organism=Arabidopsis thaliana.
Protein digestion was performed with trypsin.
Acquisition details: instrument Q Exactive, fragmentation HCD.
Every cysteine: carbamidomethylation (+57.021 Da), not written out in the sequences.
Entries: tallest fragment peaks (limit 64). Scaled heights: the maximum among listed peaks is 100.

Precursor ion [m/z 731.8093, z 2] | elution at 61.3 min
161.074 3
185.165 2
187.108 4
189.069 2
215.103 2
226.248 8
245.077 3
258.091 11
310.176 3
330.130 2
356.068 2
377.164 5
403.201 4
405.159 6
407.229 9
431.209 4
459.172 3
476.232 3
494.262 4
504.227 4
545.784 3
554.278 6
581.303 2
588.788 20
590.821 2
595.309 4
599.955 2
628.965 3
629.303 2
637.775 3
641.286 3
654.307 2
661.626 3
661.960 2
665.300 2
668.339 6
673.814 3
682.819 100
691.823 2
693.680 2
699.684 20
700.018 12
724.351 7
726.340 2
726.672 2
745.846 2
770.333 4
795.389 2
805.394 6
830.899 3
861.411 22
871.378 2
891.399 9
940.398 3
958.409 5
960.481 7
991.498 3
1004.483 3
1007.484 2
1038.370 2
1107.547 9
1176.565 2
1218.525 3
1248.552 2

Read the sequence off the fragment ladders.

The precursor's neutral mass is 1461.604 Da, given m/z 731.8093 and charge 2+.

Series: y; read from: C-terminus; start: water plus a proton (19.018):
y2 310.176: +291.158 = a gap that could be K + Y
y3 407.229: +97.053 = P
y4 494.262: +87.033 = S
y5 595.309: +101.047 = T
y6 724.351: +129.042 = E
y7 861.411: +137.060 = H
y8 960.481: +99.070 = V
y9 1107.547: +147.066 = F
Going from the last y ion to the whole peptide (MH+): 355.06 = a gap that this step does not resolve

b ions, from the N-terminus, starting at a proton (1.007):
b2 189.069: +188.062 = a gap that could be G + M, or S + T
b3 356.068: +166.999 = S(+79.97)

The steps fix [gap 188.062]S[Phospho]FVHETSP[gap 291.158], where a mass stands for residues that they leave open.

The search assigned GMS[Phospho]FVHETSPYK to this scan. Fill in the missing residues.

The gap of 188.062 is GM, calculated 188.062.
The gap of 291.158 is YK, calculated 291.158.
Its calculated mass is 1461.600 Da, and the precursor gives 1461.604.

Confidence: near certain, 99%
Peak labels:
- a2, 161.074
- b2, 189.069
- b3-H3PO4, 258.091
- y2, 310.176
- b3, 356.068
- b4-H3PO4, 405.159
- y3, 407.229
- y7++, 431.209
- y4, 494.262
- b5-H3PO4, 504.227
- y9++, 554.278
- y10-H3PO4++, 588.788
- y5, 595.309
- y10++, 637.775
- b6-H3PO4, 641.286
- y11-H3PO4++, 654.307
- p-H3PO4++, 682.819
- y6, 724.351
- b7-H3PO4, 770.333
- y7, 861.411
- b8-H3PO4, 871.378
- b9-H3PO4, 958.409
- y8, 960.481
- b9-H2O, 1038.370
- y9, 1107.547
- y10-H3PO4, 1176.565
- b11-H3PO4, 1218.525